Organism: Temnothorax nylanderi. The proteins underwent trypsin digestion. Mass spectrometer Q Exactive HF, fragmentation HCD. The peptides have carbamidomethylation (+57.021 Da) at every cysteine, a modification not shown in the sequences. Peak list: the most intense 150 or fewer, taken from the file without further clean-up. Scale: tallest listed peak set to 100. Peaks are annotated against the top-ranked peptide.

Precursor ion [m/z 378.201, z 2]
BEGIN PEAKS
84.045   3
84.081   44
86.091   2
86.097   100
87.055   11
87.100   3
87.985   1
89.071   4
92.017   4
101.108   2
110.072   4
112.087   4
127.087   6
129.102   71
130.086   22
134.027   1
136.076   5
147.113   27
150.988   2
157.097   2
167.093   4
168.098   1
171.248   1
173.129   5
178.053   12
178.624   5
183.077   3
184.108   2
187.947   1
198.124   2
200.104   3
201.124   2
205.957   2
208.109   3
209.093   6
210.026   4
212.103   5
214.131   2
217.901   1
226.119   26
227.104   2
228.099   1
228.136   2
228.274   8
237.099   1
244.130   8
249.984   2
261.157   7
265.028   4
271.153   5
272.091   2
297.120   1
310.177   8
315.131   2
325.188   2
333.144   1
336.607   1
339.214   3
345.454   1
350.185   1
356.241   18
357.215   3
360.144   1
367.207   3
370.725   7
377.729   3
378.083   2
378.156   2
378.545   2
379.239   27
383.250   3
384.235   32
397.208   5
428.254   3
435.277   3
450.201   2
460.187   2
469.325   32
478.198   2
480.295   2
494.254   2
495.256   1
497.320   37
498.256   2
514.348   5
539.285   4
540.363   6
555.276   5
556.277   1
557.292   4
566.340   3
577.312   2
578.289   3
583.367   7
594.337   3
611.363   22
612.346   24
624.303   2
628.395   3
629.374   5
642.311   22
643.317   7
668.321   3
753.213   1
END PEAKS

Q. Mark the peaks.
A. 84.081 -> imm. K-NH3, 86.097 -> imm. L/I, 87.100 -> imm. L/I isotope, 101.108 -> imm. K, 129.102 -> y1-H2O, 130.086 -> y1-NH3, 136.076 -> imm. Y, 147.113 -> y1, 173.129 -> a2, 201.124 -> b2, 310.177 -> y2, 397.208 -> y3, 498.256 -> y4, 555.276 -> y5, 556.277 -> y5 isotope, 624.303 -> y6-H2O, 642.311 -> y6, 643.317 -> y6 isotope

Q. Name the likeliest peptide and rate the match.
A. ISGTSYK - 99%

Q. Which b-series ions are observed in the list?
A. b2.